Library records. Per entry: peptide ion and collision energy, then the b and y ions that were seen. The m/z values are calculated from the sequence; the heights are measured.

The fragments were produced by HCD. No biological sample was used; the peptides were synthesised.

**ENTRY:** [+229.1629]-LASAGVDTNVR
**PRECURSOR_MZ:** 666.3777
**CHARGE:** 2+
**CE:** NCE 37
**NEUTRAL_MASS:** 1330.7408
# peak_mz	I(rel)	label
175.1190	0.360	y1
274.1874	0.060	y2
343.2543	0.410	b1
388.2303	0.040	y3
414.2914	0.250	b2
489.2780	1.000	y4
501.3234	0.180	b3
572.3605	0.140	b4
604.3049	0.050	y5
629.3820	0.330	b5
703.3734	0.020	y6
728.4504	0.190	b6
760.3948	0.110	y7
831.4319	0.100	y8
843.4774	0.540	b7
918.4639	0.240	y9
944.5250	0.090	b8
989.5010	0.450	y10
1058.5680	0.170	b9

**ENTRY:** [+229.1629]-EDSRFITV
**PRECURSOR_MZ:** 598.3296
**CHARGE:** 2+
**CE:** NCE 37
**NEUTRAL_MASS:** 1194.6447
# peak_mz	I(rel)	label
118.0863	0.098	y1
219.1339	0.695	y2
332.2180	0.049	y3
359.1901	1.000	b4^2
419.2269	0.061	y7^2
432.7243	0.366	b5^2
474.2397	0.683	b2
489.2663	0.451	b6^2
539.7902	0.439	b7^2
561.2718	0.537	b3
635.3875	0.439	y5
717.3729	0.037	b4
722.4196	0.585	y6
837.4465	0.098	y7
977.5254	0.037	b6

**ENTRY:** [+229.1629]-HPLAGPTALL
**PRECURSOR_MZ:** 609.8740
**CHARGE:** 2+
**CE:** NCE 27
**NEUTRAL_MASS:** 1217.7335
# peak_mz	I(rel)	label
132.1019	0.010	y1
245.1860	0.080	y2
353.2159	0.030	b5^2
367.2291	0.090	b1
401.7423	0.020	b6^2
452.2661	0.290	b7^2
487.7847	1.000	b8^2
514.3235	0.040	y5
544.3267	0.480	b9^2
571.3450	0.040	y6
577.3660	0.080	b3
642.3821	0.020	y7
648.4031	0.120	b4
705.4245	0.100	b5
852.5189	0.030	y9
903.5250	0.030	b7
974.5621	0.130	b8
1087.6461	0.010	b9

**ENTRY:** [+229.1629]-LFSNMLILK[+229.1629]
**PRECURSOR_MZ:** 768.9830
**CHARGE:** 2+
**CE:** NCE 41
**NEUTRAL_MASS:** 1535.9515
# peak_mz	I(rel)	label
343.2543	1.000	b1
376.2757	0.890	y1
489.3598	0.760	y2
577.3547	0.270	b3
602.4438	0.390	y3
691.3976	0.810	b4
715.5280	0.230	y4
822.4381	0.840	b5
846.5684	0.100	y5
935.5222	0.700	b6
960.6113	0.060	y6
1047.6433	0.110	y7
1048.6062	0.300	b7
1161.6903	0.050	b8
1194.7118	0.100	y8

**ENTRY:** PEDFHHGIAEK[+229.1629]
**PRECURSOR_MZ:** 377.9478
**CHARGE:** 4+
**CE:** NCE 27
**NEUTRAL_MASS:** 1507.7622
# peak_mz	I(rel)	label
227.1026	0.070	b2
342.1296	0.100	b3
376.2757	1.000	y1
382.1616	0.130	b6^2
410.6723	0.830	b7^2
467.2143	0.440	b8^2
502.7329	0.220	b9^2
505.3183	0.290	y2
576.3555	0.080	y3
626.2569	0.060	b5
820.3373	0.080	b7

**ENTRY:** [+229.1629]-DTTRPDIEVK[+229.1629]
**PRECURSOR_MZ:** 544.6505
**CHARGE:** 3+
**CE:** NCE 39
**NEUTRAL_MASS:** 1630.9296
# peak_mz	I(rel)	label
345.1971	0.230	b1
352.2004	0.200	b4^2
376.2757	0.410	y1
446.2448	0.080	b2
458.2403	1.000	b6^2
465.2789	0.020	y6^2
475.3441	0.330	y2
514.7823	0.030	b7^2
543.3295	0.060	y7^2
547.2925	0.090	b3
579.3036	0.160	b8^2
593.8533	0.030	y8^2
604.3867	0.260	y3
628.8378	0.040	b9^2
644.3771	0.230	y9^2
703.3936	0.020	b4
717.4708	0.320	y4
832.4977	0.050	y5
915.4733	0.030	b6
929.5505	0.130	y6
1157.6000	0.010	b8

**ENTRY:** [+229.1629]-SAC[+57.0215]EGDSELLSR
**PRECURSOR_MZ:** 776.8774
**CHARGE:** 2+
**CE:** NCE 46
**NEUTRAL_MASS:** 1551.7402
# peak_mz	I(rel)	label
175.1190	1.000	y1
262.1510	0.230	y2
317.2022	0.560	b1
375.2350	0.130	y3
388.2393	0.400	b2
488.3191	0.370	y4
548.2700	0.430	b3
617.3617	0.040	y5
677.3126	0.320	b4
704.3937	0.660	y6
734.3340	0.160	b5
849.3610	0.790	b6
876.4421	0.150	y8
936.3930	0.300	b7
1065.4357	0.300	b8
1165.5154	0.050	y10

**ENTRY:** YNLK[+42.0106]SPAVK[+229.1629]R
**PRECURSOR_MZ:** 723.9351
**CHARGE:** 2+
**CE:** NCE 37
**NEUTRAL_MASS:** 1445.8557
# peak_mz	I(rel)	label
175.1190	0.600	y1
278.1135	1.000	b2
391.1976	0.160	b3
400.2712	0.270	y5^2
443.7872	0.090	y6^2
528.8400	0.120	y7^2
532.3768	0.060	y2
585.3820	0.340	y8^2
642.4035	0.300	y9^2
702.4824	0.050	y4
799.5352	0.430	y5
886.5671	0.460	y6
1056.6727	0.240	y7
1169.7567	0.090	y8
1272.7513	0.110	b9

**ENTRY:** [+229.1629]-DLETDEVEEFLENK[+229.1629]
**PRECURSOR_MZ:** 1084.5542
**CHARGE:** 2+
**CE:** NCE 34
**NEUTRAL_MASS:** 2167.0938
# peak_mz	I(rel)	label
345.1971	0.870	b1
376.2757	0.540	y1
458.2812	0.390	b2
490.3187	0.820	y2
587.3238	0.720	b3
619.3613	0.480	y3
688.3715	0.200	b4
732.4453	0.360	y4
803.3984	1.000	b5
879.5137	0.380	y5
932.4410	0.580	b6
1008.5563	0.310	y6
1031.5094	0.390	b7
1137.5989	0.360	y7
1160.5520	0.370	b8
1236.6674	0.220	y8
1289.5946	0.400	b9
1365.7100	0.350	y9
1436.6631	0.200	b10
1480.7368	0.100	y10
1549.7471	0.100	b11
1581.7845	0.140	y11
1678.7897	0.080	b12
1710.8271	0.060	y12
1792.8326	0.030	b13
1823.9113	0.040	y13

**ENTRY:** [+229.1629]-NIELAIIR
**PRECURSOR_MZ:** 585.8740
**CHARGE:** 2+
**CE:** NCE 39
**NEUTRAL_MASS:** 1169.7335
# peak_mz	I(rel)	label
175.1190	0.760	y1
288.2030	0.070	y2
344.2131	0.290	b1
401.2871	0.050	y3
457.2972	0.090	b2
472.3242	0.060	y4
699.4238	0.420	b4
714.4509	0.160	y6
770.4610	1.000	b5
827.5349	0.180	y7
883.5450	0.480	b6
996.6291	0.110	b7

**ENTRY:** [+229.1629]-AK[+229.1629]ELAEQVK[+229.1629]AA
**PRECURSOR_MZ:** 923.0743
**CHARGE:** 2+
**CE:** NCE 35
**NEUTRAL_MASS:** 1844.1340
# peak_mz	I(rel)	label
301.2073	0.100	b1
518.3500	0.370	y3
550.8394	0.050	b6^2
614.8687	0.160	b7^2
617.4184	0.160	y4
658.4652	0.140	b2
664.4030	0.070	b8^2
745.4769	0.190	y5
772.9742	0.150	y10^2
787.5078	0.290	b3
843.0319	1.000	b9^2
874.5195	0.110	y6
878.5504	0.510	b10^2
900.5919	0.230	b4
945.5566	0.130	y7
971.6290	0.200	b5
1058.6407	0.120	y8
1100.6716	0.240	b6
1187.6833	0.100	y9
1228.7301	0.280	b7
1327.7986	0.200	b8
1544.9412	0.050	y10